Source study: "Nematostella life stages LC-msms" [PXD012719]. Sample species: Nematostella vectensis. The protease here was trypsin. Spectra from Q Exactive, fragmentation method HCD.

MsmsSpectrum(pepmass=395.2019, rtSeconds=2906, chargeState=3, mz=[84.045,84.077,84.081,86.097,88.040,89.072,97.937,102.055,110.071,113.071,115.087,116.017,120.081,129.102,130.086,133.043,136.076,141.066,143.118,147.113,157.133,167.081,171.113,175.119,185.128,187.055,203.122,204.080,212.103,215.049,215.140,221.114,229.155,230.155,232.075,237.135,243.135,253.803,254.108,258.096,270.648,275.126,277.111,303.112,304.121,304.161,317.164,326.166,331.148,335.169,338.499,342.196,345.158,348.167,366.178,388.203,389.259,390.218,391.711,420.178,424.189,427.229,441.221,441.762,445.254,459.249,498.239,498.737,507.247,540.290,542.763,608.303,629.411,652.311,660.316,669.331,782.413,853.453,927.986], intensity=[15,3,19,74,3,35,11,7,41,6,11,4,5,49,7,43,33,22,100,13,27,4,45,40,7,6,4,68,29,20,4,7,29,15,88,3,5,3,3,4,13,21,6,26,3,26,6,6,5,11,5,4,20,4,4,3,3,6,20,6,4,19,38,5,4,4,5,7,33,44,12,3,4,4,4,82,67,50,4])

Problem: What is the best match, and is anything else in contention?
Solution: {"VAC(cam)AIEVHER": 0.99}

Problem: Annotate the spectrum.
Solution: 175.119 y1 +R, 304.161 y2 +E, 441.221 y3 +H, 221.114 y3++, 540.290 y4 +V, 270.648 y4++, 669.331 y5 +E, 335.169 y5++, 782.413 y6 +I, 391.711 y6++, 853.453 y7 +A, 427.229 y7++, 507.247 y8++ +C(cam), 338.499 y8+++, 542.763 y9++ +A, 171.113 b2 +VA, 424.189 y3-NH3, 652.311 y5-NH3, 326.166 y5-H2O++, 498.239 y8-H2O++, 498.737 y8-NH3++, 143.118 a2, 157.133 internal-AI-CO, 185.128 internal-AI, 204.080 internal-AC(cam)-CO, 215.140 internal-IE-CO, 232.075 internal-AC(cam), 237.135 internal-VH, 243.135 internal-IE, 303.112 internal-AC(cam)A, 345.158 internal-C(cam)AI, 348.167 internal-EVH-H2O, 366.178 internal-EVH, 84.045 Imm-E-H2O, 86.097 Imm-L/I, 102.055 Imm-E, 110.071 Imm-H, 133.043 Imm-C(cam)